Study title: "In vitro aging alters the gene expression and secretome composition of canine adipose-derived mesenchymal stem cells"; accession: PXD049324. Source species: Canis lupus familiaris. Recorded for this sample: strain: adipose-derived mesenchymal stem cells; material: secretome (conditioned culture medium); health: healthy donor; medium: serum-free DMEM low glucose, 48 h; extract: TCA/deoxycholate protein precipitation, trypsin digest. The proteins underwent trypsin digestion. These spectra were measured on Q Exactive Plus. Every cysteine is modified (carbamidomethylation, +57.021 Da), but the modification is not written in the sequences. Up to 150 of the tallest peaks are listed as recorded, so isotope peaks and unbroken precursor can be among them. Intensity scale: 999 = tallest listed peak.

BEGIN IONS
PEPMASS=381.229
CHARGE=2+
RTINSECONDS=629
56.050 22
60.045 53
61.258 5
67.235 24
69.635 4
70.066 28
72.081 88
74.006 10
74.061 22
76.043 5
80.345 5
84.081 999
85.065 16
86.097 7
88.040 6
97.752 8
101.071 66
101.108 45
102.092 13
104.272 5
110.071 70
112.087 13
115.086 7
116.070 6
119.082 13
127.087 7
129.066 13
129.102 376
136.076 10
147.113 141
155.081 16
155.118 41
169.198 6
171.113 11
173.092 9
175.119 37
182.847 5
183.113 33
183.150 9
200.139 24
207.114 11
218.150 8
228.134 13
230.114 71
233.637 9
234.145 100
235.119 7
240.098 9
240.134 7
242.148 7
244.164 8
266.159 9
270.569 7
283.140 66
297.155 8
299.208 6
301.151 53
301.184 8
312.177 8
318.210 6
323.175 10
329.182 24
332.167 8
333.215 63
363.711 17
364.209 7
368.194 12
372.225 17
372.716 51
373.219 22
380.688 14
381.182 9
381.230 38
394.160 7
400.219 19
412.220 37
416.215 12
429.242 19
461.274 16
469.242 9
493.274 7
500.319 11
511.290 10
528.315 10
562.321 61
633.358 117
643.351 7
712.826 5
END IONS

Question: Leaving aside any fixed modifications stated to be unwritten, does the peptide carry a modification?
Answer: No reportable modification.

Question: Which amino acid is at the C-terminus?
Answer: K (lysine).

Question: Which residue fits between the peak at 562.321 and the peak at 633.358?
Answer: A residue mass of 71.037, that of alanine (A), matches the observed gap of 71.037.

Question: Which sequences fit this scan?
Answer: KATQVSK
Chance of being right: 99%

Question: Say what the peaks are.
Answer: 147.113: y1, 234.145: y2, 333.215: y3, 461.274: y4, 562.321: y5, 633.358: y6, 200.139: b2, 301.184: b3, 429.242: b4, 528.315: b5, 129.102: y1-H2O, 183.113: b2-NH3, 412.220: b4-NH3, 511.290: b5-NH3, 101.108: a1, 500.319: a5, 372.225: precursor-H2O 2+, 372.716: precursor-NH3 2+, 381.230: precursor 2+, 283.140: int. ATQ-H2O, 301.151: int. ATQ, 329.182: int. TQV, 400.219: int. ATQV, 416.215: int. TQVS, 60.045: imm. S, 72.081: imm. V, 74.061: imm. T, 84.081: imm. K-NH3, 101.071: imm. Q, 373.219: precursor-NH3 2+ iso1

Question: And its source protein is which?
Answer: Gelsolin (GSN, Q3SX14, Bos taurus), residues 188 to 194; it is shared, with other genes numbering 1.